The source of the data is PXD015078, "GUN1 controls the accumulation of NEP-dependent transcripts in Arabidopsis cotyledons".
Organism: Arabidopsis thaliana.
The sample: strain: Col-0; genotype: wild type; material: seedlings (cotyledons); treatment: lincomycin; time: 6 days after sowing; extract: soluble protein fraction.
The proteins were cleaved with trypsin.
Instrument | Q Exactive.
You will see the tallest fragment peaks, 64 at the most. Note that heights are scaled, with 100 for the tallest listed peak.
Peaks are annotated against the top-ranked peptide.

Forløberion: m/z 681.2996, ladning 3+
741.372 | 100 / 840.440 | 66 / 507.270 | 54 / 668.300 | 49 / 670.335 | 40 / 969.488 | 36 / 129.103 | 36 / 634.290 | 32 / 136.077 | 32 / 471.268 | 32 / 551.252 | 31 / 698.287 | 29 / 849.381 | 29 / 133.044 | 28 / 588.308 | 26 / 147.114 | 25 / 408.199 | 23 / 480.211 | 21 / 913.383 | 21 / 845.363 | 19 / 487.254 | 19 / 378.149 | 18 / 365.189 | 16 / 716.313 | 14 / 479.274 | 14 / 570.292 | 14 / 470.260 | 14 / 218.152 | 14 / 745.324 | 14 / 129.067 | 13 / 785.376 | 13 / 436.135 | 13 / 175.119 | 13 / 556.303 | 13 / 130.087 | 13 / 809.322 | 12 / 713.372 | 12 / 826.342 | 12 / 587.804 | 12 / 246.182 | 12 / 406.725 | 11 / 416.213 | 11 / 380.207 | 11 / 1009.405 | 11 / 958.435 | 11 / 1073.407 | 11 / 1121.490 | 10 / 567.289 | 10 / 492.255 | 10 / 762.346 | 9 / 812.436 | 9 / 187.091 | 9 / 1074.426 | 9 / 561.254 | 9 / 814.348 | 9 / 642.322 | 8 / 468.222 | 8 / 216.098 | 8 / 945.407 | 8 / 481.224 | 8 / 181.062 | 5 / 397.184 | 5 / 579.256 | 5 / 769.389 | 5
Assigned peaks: y1 +K 147.114, y2 +A 218.152, y3 +M[+15.9949] 365.189, y4 +D 480.211, y5 +A 551.252, y6 +M[+15.9949] 698.287, y7 +Q 826.342, y8 +S 913.383, y9 +C[+57.0215] 1073.407, b2 +AG 129.067, b5 +AAH 408.199, b6 +V 507.270, b7 +Y 670.335, b8 +A 741.372, b9 +V 840.440, b10 +E 969.488, y1-H2O 129.103, y1-NH3 130.087, y4-CH4SO 416.213, y5-CH4SO 487.254, y6-CH4SO 634.290, y7-CH4SO 762.346, y7-NH3 809.322, y8-CH4SO 849.381, a5 380.207, a6 479.274, a8 713.372, int. SQ 216.098, imm. C(cam) 133.044, imm. Y 136.077
Candidates, best first: {"AGAAHVYAVEC[+57.0215]SQM[+15.9949]ADM[+15.9949]AK": "almost certain"}
Molecular formula: C83H132N24O30S3
Calculated mass: 2040.8703 Da
Error: +3.2 ppm
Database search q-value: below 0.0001
Order taken from the database: A1-G2, A3-H5